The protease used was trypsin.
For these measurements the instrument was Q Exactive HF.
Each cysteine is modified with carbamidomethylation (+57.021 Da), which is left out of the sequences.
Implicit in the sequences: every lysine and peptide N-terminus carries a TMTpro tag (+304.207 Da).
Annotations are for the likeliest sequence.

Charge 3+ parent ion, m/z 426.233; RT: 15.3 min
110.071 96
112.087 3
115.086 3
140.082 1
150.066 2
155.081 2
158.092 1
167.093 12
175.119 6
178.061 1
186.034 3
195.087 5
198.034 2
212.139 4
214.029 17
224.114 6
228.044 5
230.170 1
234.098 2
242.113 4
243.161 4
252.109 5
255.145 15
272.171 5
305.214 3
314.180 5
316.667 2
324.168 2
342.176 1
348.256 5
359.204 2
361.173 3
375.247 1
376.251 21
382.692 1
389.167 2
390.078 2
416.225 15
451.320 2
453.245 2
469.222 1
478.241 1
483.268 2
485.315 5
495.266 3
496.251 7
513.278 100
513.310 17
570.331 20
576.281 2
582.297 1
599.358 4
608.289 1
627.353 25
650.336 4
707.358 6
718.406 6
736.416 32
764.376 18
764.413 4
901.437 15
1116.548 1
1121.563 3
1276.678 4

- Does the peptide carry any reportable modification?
  Negative.

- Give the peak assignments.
  imm(H) at 110.071, imm(R-NH3) at 112.087, internal PG at 155.081, y1-NH3 at 158.092, internal HG-CO at 167.093, y1 at 175.119, internal HG at 195.087, internal PGS at 242.113, internal HGG at 252.109, y2-NH3 at 255.145, y2 at 272.171, cleaved tag at 305.214, b4(2+) at 314.180, y6-H2O(2+) at 316.667, y3-NH3 at 342.176, a1 at 348.256, y3 at 359.204, b1 at 376.251, y8(2+) at 382.692, internal HGGH at 389.167, y4 at 416.225, a2 at 485.315, y5-H2O at 495.266, y5-NH3 at 496.251, y5 at 513.278, b2 at 513.310, b3 at 570.331, a4 at 599.358, b4 at 627.353, y6 at 650.336, y7 at 707.358, a5 at 736.416, y8 at 764.376, b5 at 764.413, y9 at 901.437, parent at 1276.678

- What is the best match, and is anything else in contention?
  AHGGHPGSPR (99%)

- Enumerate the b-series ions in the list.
  b1, b2, b3, b4 and b5.

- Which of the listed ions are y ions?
  y1, y2, y3, y4, y5, y6, y7, y8 and y9.

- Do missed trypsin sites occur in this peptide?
  Count: 0.